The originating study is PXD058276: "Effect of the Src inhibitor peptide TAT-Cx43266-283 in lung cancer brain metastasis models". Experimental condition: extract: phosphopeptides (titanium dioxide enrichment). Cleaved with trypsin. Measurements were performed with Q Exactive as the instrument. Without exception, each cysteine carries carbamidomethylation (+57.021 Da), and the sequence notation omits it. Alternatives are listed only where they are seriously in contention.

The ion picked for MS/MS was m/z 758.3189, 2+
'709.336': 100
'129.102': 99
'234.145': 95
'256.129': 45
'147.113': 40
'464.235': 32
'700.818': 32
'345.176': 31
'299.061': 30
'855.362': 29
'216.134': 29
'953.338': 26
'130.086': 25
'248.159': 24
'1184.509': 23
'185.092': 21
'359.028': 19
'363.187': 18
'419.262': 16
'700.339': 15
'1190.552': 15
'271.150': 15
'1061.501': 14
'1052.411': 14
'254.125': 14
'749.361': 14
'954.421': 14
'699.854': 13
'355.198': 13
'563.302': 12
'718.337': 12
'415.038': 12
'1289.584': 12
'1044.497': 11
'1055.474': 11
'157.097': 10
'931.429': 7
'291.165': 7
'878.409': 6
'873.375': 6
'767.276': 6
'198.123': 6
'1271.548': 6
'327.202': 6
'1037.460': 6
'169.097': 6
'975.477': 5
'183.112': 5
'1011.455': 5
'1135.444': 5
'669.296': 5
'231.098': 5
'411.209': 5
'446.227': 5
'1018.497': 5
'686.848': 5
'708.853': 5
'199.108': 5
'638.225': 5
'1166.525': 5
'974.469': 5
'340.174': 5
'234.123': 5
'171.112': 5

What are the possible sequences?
{"NRS[Phospho]AEEGEVTESK": 0.99}

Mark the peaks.
- 147.113: y1
- 234.145: y2
- 363.187: y3
- 464.235: y4
- 563.302: y5
- 749.361: y7
- 878.409: y8
- 271.150: b2
- 638.225: b5
- 767.276: b6
- 953.338: b8
- 1052.411: b9
- 129.102: y1-H2O
- 130.086: y1-NH3
- 216.134: y2-H2O
- 345.176: y3-H2O
- 446.227: y4-H2O
- 254.125: b2-NH3
- 340.174: b3-H3PO4
- 411.209: b4-H3PO4
- 669.296: b6-H3PO4
- 855.362: b8-H3PO4
- 954.421: b9-H3PO4
- 1055.474: b10-H3PO4
- 1135.444: b10-H2O
- 1184.509: b11-H3PO4
- 1271.548: b12-H3PO4
- 709.336: p-H3PO4 2+
- 231.098: int TE

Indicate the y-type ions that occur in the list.
y1, y2, y3, y4, y5, y7 and y8.

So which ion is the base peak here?
Peak at m/z 709.336, assigned p-H3PO4 2+: the whole peptide after loss of phosphoric acid.